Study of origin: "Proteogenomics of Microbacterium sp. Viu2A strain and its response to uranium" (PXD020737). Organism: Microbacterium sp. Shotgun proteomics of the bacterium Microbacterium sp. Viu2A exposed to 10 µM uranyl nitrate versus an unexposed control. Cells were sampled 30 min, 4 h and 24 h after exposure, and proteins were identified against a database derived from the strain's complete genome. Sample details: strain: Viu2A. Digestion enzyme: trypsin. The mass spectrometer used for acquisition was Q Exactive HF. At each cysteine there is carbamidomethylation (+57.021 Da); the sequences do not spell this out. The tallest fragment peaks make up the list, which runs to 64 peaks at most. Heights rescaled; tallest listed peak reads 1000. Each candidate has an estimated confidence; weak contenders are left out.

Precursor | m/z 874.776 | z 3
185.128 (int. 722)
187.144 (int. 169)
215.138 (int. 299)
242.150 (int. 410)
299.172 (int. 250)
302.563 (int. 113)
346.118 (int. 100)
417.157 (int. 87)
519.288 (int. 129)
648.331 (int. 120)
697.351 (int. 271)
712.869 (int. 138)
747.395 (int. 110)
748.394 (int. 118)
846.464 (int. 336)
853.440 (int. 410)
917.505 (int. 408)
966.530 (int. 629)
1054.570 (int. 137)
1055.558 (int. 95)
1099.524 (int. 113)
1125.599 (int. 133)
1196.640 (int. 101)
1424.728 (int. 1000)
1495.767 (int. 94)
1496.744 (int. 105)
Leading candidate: AILQGLDAGCQAPMAAHAVVEGSSIR
Posterior probability: 0.90
Elemental formula: C110H184N34O36S2 | Order not fixed by the main ion series: A1-I2, L3-Q11, P13-M14, G22-R26
Peak identities:
mz,ion
185.128,b(2)
242.150,int. LQ
299.172,int. LQG
346.118,int. GCQ
417.157,int. AGCQ
519.288,y(5)
648.331,y(6)
712.869,y(14)²⁺
747.395,y(7)
748.394,y(15)²⁺
846.464,y(8)
917.505,y(9)
1054.570,y(10)
1125.599,y(11)
1196.640,y(12)
1424.728,y(14)
1495.767,y(15)